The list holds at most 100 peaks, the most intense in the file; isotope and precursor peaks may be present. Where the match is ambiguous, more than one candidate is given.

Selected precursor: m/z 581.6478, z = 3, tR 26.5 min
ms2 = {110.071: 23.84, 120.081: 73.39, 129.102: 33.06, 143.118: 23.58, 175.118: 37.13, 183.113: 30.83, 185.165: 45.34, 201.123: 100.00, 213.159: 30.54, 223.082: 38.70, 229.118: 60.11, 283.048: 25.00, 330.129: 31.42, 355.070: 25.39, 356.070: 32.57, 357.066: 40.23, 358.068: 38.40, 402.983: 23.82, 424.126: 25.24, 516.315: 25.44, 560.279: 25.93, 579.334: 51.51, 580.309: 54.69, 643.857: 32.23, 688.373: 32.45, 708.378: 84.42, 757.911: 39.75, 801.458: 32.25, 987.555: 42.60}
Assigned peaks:
- y1, 175.12
- y5, 560.28
- y6, 688.37
- y7, 801.46
- y9, 987.56
- y11++, 579.33
- y12++, 643.86
- y13++, 708.38
- y14++, 757.91
- b2, 229.12
- a2, 201.12
- int VI-CO, 185.17
- int VI, 213.16
- int EEA, 330.13
Plausible peptides:
1. EVVEEAVSVIKDAQAR | confident, 99%
PTMs: none | Precursor mass error: +0.3 ppm | Share of listed intensity explained: 56% | Precursor neutral mass: 1741.922 Da | Residues the ladder does not order: E1-V2, A6-V7, S8-V9, D12-A15

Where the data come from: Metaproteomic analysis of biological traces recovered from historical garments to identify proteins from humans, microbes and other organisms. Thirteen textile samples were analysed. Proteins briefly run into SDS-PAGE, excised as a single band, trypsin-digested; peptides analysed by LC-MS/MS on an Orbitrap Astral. Recorded for this sample: material: biological traces on historical clothing; extract: SDS-PAGE single band, trypsin digest. The protein sample was treated with trypsin for digestion. Instrument used: Orbitrap Astral.